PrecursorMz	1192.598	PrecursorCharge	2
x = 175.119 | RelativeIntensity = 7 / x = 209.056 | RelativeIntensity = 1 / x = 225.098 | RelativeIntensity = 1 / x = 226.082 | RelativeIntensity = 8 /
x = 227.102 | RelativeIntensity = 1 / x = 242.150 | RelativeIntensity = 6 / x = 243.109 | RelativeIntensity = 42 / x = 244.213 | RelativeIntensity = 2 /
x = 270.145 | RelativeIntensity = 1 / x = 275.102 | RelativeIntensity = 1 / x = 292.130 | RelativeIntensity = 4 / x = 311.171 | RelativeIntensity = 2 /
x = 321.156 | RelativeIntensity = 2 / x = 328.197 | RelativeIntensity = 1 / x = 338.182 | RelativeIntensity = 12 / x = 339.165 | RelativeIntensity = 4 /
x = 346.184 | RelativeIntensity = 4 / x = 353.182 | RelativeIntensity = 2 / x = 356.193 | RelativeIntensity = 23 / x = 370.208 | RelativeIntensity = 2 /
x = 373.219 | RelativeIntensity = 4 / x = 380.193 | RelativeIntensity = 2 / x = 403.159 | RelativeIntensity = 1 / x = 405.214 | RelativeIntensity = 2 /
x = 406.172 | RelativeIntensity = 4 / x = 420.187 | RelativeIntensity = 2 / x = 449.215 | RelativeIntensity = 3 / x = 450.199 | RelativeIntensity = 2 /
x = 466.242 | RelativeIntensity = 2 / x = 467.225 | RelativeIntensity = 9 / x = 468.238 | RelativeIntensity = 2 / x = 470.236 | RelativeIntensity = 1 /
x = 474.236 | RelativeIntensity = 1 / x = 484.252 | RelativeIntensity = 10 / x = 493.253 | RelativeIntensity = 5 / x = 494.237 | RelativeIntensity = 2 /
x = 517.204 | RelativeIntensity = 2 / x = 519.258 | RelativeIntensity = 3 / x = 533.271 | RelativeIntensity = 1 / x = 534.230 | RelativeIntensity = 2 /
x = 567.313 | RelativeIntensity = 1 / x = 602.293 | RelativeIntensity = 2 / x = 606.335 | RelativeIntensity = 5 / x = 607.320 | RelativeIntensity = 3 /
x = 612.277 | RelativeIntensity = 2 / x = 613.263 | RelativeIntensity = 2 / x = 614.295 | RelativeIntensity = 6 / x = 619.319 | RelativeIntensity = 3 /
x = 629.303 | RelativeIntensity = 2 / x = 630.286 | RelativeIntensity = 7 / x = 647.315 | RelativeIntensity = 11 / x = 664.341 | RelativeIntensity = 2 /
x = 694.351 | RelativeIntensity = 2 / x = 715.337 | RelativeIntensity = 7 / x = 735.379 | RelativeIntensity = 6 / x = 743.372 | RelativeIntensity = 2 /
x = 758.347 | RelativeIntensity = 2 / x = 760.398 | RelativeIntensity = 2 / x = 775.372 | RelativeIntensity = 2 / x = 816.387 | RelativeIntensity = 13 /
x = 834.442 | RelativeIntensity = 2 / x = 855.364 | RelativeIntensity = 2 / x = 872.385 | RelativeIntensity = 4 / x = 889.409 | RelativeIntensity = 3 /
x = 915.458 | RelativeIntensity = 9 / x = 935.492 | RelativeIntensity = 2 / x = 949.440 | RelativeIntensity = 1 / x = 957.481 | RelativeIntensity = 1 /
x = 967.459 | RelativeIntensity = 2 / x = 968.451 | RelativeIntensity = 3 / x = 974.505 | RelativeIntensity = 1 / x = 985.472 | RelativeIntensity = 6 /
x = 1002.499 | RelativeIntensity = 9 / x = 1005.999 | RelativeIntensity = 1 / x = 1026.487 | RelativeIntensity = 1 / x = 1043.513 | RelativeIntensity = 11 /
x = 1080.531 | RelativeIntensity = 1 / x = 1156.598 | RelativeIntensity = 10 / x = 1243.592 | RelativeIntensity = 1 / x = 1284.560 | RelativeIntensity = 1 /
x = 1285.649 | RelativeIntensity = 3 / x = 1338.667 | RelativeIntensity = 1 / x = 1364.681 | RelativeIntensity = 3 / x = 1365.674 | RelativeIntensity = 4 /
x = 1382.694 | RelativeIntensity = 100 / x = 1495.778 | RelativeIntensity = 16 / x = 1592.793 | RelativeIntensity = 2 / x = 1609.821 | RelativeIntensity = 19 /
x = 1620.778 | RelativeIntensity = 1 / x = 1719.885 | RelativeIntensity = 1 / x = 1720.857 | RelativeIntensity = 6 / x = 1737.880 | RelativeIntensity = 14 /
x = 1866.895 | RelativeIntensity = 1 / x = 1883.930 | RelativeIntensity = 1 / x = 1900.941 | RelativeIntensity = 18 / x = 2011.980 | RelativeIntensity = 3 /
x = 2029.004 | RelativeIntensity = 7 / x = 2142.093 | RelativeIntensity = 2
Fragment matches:
mz,ion
175.119,y1 +R
338.182,y2 +Y
467.225,y3 +E
614.295,y4 +F
715.337,y5 +T
816.387,y6 +T
915.458,y7 +V
1043.513,y8 +Q
1156.598,y9 +L
1285.649,y10 +E
1382.694,y11 +P
1495.778,y12 +L
1609.821,y13 +N
1737.880,y14 +Q
1900.941,y15 +Y
2029.004,y16 +Q
2142.093,y17 +L
243.109,b2 +NQ
356.193,b3 +L
484.252,b4 +Q
647.315,b5 +Y
775.372,b6 +Q
889.409,b7 +N
1002.499,b8 +L
321.156,y2-NH3
449.215,y3-H2O
450.199,y3-NH3
1026.487,y8-NH3
1364.681,y11-H2O
1365.674,y11-NH3
1592.793,y13-NH3
1720.857,y14-NH3
1883.930,y15-NH3
2011.980,y16-NH3
1005.999,y16-H2O^2
225.098,b2-H2O
226.082,b2-NH3
339.165,b3-NH3
466.242,b4-H2O
629.303,b5-H2O
630.286,b5-NH3
758.347,b6-NH3
872.385,b7-NH3
985.472,b8-NH3
328.197,a3
619.319,a5
974.505,a8
227.102,internal-PE
242.150,internal-QL
292.130,internal-QY
370.208,internal-QLQ
405.214,internal-LQY
406.172,internal-YQN
420.187,internal-QYQ
519.258,internal-YQNL
533.271,internal-QLQY
534.230,internal-QYQN
567.313,internal-PELQV
Possible sequences:
1. NQLQYQNLPELQVTTFEYR	0.99
Modifications: none
Calculated monoisotopic mass: 2383.1808 Da
Share of listed intensity explained: 85%
Bonds covered: 17 of 18
Protein's organism: Entamoeba histolytica
Precursor neutral mass: 2383.181 Da

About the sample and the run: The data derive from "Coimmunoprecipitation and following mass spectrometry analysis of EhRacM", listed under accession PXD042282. The specimen is from Entamoeba histolytica HM-1:IMSS. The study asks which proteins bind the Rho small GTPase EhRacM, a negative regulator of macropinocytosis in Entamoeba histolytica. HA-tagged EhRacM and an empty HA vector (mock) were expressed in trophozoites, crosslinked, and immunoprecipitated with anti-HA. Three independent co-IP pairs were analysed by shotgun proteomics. DSP crosslinking, anti-HA agarose immunoprecipitation, HA-peptide elution; SP3 cleanup, reduction/alkylation, on-bead trypsin digestion; nanoLC C18 reverse-phase, Orbitrap Fusion Lumos DDA with HCD; Mascot/Scaffold search. Protease: trypsin. The experiment used Orbitrap Fusion Lumos as its mass spectrometer.